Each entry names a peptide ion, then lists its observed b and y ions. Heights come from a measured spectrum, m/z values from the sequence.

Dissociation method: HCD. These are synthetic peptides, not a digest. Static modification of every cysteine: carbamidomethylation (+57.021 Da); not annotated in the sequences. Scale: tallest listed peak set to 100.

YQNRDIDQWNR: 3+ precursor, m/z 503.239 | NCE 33
175.119(18) [y1]  238.124(1) [y3(2+)]  281.640(1) [b4(2+)]  289.162(19) [y2]  292.129(12) [b2]  302.154(1) [y4(2+)]
339.154(11) [b5(2+)]  453.209(4) [b7(2+)]  475.241(42) [y3]  551.773(6) [y8(2+)]  562.273(2) [b4]  603.300(50) [y4]
608.794(100) [y9(2+)]  672.824(61) [y10(2+)]  677.300(22) [b5]  718.327(28) [y5]  790.384(4) [b6]  831.411(5) [y6]
905.411(12) [b7]  946.438(4) [y7]  1033.470(4) [b8]

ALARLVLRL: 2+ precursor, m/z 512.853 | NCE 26
132.102(23) [y1]  185.128(26) [b2]  412.267(30) [b4]  447.306(100) [b8(2+)]  500.355(17) [y4]  613.440(29) [y5]
624.419(30) [b6]  737.503(24) [b7]

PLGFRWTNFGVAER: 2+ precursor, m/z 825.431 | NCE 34
175.119(100) [y1]  211.144(18) [b2]  268.166(14) [b3]  304.162(6) [y2]  375.199(10) [y3]  474.267(6) [y4]
531.289(12) [y5]  560.290(4) [b9(2+)]  571.335(16) [b5]  588.801(12) [b10(2+)]  618.318(4) [y10(2+)]  678.357(8) [y6]
691.852(5) [y11(2+)]  720.363(10) [y12(2+)]  776.905(5) [y13(2+)]  792.400(11) [y7]  893.448(25) [y8]  972.505(9) [b8]
1079.527(42) [y9]  1119.573(5) [b9]  1176.595(19) [b10]  1275.663(12) [b11]  1346.700(15) [b12]  1475.743(20) [b13]

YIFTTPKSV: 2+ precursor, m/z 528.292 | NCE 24
118.086(3) [y1]  205.118(4) [y2]  277.155(43) [b2]  390.219(7) [y7(2+)]  424.223(6) [b3]  430.266(16) [y4]
525.271(2) [b4]  531.314(10) [y5]  626.318(1) [b5]  632.361(20) [y6]  779.430(100) [y7]  892.514(4) [y8]
938.498(2) [b8]

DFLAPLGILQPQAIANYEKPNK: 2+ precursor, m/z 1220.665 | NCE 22
263.103(5) [b2]  358.208(28) [y3]  376.187(24) [b3]  447.224(21) [b4]  486.303(12) [y4]  544.277(3) [b5]
615.346(3) [y5]  657.361(6) [b6]  714.382(7) [b7]  778.409(4) [y6]  827.466(31) [b8]  892.452(11) [y7]
940.550(24) [b9]  963.489(9) [y8]  997.557(100) [y18(2+)]  1033.076(19) [y19(2+)]  1068.609(40) [b10]  1076.573(4) [y9]
1089.618(5) [y20(2+)]  1147.611(4) [y10]  1147.613(4) [b21(2+)]  1163.152(23) [y21(2+)]  1372.722(67) [y12]  1477.841(6) [b14]
1500.781(16) [y13]  1613.865(15) [y14]  1783.970(5) [y16]  1955.027(4) [b18]

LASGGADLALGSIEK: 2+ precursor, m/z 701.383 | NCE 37
147.113(18) [y1]  185.128(100) [b2]  272.160(11) [b3]  276.155(34) [y2]  329.182(13) [b4]  386.203(9) [b5]
389.239(19) [y3]  457.241(4) [b6]  476.271(26) [y4]  533.293(79) [y5]  572.267(16) [b7]  646.377(54) [y6]
685.352(6) [b8]  717.414(55) [y7]  756.389(2) [b9]  830.498(24) [y8]  945.525(24) [y9]  1016.562(8) [y10]
1073.584(10) [y11]  1130.605(13) [y12]  1217.637(21) [y13]  1288.674(5) [y14]

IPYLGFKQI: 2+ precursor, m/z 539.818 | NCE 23
132.102(3) [y1]  211.144(12) [b2]  260.160(7) [y2]  374.207(14) [b3]  388.255(3) [y3]  434.750(6) [y7(2+)]
474.271(10) [b8(2+)]  483.276(100) [y8(2+)]  487.292(8) [b4]  535.324(2) [y4]  544.313(2) [b5]  592.345(20) [y5]
691.381(4) [b6]  705.429(12) [y6]  819.476(17) [b7]  868.493(22) [y7]  947.535(4) [b8]  965.545(19) [y8]

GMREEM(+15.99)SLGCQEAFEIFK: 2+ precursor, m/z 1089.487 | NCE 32
147.113(38) [y1]  294.181(100) [y2]  345.170(5) [b3]  407.265(40) [y3]  474.213(7) [b4]  536.308(27) [y4]
584.233(5) [b10(2+)]  603.255(21) [b5]  648.263(11) [b11(2+)]  683.376(18) [y5]  712.784(26) [b12(2+)]  748.302(24) [b13(2+)]
750.291(11) [b6]  754.413(21) [y6]  821.837(12) [b14(2+)]  837.323(8) [b7]  883.456(8) [y7]  950.407(39) [b8]
1007.428(16) [b9]  1167.459(10) [b10]  1228.567(15) [y10]  1295.518(10) [b11]  1341.651(5) [y11]  1424.560(15) [b12]
1495.597(11) [b13]  1771.708(24) [b15]

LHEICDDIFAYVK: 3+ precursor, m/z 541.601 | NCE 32
147.113(15) [y1]  240.644(1) [y4(2+)]  246.181(23) [y2]  247.142(1) [b4(2+)]  251.150(26) [b2]  314.179(9) [y5(2+)]
327.157(3) [b5(2+)]  370.721(2) [y6(2+)]  380.193(51) [b3]  384.671(5) [b6(2+)]  409.245(23) [y3]  442.184(6) [b7(2+)]
480.282(44) [y4]  493.277(32) [b4]  498.726(1) [b8(2+)]  565.763(1) [y9(2+)]  572.261(1) [b9(2+)]  607.779(1) [b10(2+)]
627.350(100) [y5]  653.308(11) [b5]  740.434(12) [y6]  755.356(1) [y12(2+)]  768.334(11) [b6]  855.461(5) [y7]
883.361(60) [b7]  970.488(4) [y8]  996.445(9) [b8]  1130.519(1) [y9]  1143.514(1) [b9]  1214.551(1) [b10]

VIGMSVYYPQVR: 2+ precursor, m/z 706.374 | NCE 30
175.119(5) [y1]  213.160(24) [b2]  270.181(49) [b3]  401.222(3) [b4]  402.246(1) [y3]  488.254(5) [b5]
499.299(42) [y4]  587.322(1) [b6]  662.362(39) [y5]  825.425(90) [y6]  924.494(32) [y7]  1011.526(80) [y8]
1142.566(9) [y9]  1199.588(100) [y10]  1312.672(3) [y11]

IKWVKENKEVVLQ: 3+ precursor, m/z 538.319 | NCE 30
147.076(100) [y1]  242.186(25) [b2]  260.160(42) [y2]  359.229(2) [y3]  392.739(1) [b6(2+)]  428.266(9) [b3]
458.297(1) [y4]  513.808(2) [b8(2+)]  527.334(4) [b4]  543.811(8) [y9(2+)]  578.330(8) [b9(2+)]  593.346(6) [y10(2+)]
627.864(27) [b10(2+)]  677.398(54) [b11(2+)]  686.385(41) [y11(2+)]  715.435(1) [y6]  733.940(29) [b12(2+)]  750.433(13) [y12(2+)]
784.472(2) [b6]  829.478(2) [y7]  898.515(2) [b7]  958.520(2) [y8]  1026.609(1) [b8]  1086.615(4) [y9]
1155.652(1) [b9]  1185.684(1) [y10]  1254.720(1) [b10]  1353.789(1) [b11]

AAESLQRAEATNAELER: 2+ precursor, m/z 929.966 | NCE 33
143.081(17) [b2]  175.119(100) [y1]  272.124(14) [b3]  359.156(11) [b4]  417.246(38) [y3]  472.240(10) [b5]
478.743(8) [b9(2+)]  617.325(11) [y5]  657.326(10) [b13(2+)]  731.368(11) [y6]  756.400(7) [b7]  794.408(76) [y14(2+)]
832.416(16) [y7]  903.453(49) [y8]  956.480(24) [b9]  1027.517(11) [b10]  1032.496(42) [y9]  1103.533(57) [y10]
1242.607(28) [b12]  1313.644(12) [b13]  1442.687(41) [b14]  1555.771(9) [b15]  1684.814(29) [b16]

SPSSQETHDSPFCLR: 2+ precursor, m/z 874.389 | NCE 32
175.119(26) [y1]  185.092(18) [b2]  272.124(12) [b3]  359.156(7) [b4]  487.215(16) [b5]  566.764(12) [y9(2+)]
616.257(19) [b6]  631.285(8) [y10(2+)]  692.355(47) [y5]  695.314(8) [y11(2+)]  717.305(13) [b7]  738.830(37) [y12(2+)]
779.387(100) [y6]  782.346(38) [y13(2+)]  830.873(38) [y14(2+)]  854.364(9) [b8]  894.414(56) [y7]  969.391(36) [b9]
1031.473(59) [y8]  1056.423(19) [b10]  1132.520(58) [y9]  1261.563(42) [y10]  1573.659(9) [b14]